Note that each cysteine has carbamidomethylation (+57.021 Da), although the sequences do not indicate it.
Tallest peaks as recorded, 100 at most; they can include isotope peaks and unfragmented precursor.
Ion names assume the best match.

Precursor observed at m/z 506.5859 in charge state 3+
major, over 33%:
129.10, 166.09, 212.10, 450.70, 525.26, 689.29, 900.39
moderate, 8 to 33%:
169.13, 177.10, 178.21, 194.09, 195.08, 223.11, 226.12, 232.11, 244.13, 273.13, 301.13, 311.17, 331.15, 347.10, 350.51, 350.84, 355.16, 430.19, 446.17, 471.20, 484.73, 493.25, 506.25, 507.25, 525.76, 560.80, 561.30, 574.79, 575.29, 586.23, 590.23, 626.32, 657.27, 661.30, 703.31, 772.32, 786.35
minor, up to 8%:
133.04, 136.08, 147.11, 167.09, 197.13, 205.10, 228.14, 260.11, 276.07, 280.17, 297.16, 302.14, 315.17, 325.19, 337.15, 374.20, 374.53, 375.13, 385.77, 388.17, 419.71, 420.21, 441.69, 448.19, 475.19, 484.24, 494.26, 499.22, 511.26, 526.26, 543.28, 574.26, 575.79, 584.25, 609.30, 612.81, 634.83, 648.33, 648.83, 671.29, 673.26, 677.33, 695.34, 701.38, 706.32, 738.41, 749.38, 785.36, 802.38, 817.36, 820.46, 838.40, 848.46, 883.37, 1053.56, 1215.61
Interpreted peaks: [(136.08, "immonium Y"), (166.09, "y1"), (167.09, "y1 M+1"), (205.10, "y2-H2O"), (223.11, "y2"), (273.13, "a2"), (301.13, "b2"), (302.14, "b2 M+1"), (419.71, "b6(2+)"), (420.21, "b6(2+) M+1"), (430.19, "b3-H2O"), (448.19, "b3"), (525.26, "b8(2+)"), (525.76, "b8(2+) M+1"), (526.26, "b8(2+) M+2"), (574.79, "b9(2+)"), (575.29, "b9(2+) M+1"), (575.79, "b9(2+) M+2"), (648.33, "b10(2+)"), (648.83, "b10(2+) M+1")]
Best candidate: HYFPRHPNVFGF, 99%
Share of listed intensity explained: 25%; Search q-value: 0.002; Cleavage: one end was not made by the enzyme; Residues the ladder does not order: H1-Y2, P4-H6, P7-N8

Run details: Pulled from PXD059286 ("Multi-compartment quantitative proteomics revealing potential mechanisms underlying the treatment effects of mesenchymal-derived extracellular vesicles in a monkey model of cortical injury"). Taxon: Macaca mulatta. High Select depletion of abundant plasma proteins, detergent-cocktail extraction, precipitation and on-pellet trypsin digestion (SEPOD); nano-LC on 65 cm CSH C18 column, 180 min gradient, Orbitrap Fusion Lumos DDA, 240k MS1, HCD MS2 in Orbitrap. Cleavage enzyme: trypsin. Fragmentation: HCD; instrument: Orbitrap Fusion Lumos.